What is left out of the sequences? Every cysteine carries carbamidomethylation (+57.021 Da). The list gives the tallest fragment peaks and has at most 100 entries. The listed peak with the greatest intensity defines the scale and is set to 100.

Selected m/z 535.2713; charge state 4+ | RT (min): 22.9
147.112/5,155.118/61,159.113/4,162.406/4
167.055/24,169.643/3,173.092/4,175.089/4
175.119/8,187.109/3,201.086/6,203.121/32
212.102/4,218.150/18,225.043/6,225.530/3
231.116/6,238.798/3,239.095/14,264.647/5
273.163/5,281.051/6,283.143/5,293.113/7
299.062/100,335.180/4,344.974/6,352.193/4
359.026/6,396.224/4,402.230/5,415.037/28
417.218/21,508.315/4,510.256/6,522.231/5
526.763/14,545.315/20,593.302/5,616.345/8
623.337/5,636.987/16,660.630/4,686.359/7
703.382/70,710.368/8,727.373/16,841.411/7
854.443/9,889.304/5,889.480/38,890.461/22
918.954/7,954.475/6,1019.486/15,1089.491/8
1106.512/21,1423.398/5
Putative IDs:
#1 VMAEIREQYESVSAKNQR - 99%
Mods: none | Precursor mass error: -1.2 ppm | Share of listed intensity explained: 33% | Backbone bonds with an ion: 9 of 17 | Order taken from the database: V1-M2, I5-E10, S11-V12, N16-Q17
Ion assignments: 175.119 [y1] | 203.121 [a2] | 231.116 [b2] | 264.647 [y4-NH3²⁺] | 273.163 [y4²⁺] | 352.193 [y6²⁺] | 417.218 [y3] | 545.315 [y4] | 616.345 [y5] | 686.359 [y6-NH3] | 703.382 [y6] | 854.443 [y14²⁺] | 889.480 [y8] | 918.954 [y15²⁺] | 954.475 [y16²⁺]

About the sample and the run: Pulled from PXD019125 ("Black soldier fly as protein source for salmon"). The sample was taken from Salmo salar. Recorded for this sample: material: skin mucus; time: 7 weeks of feeding. Proteins were cut into peptides with trypsin. Measured on Q Exactive (HCD).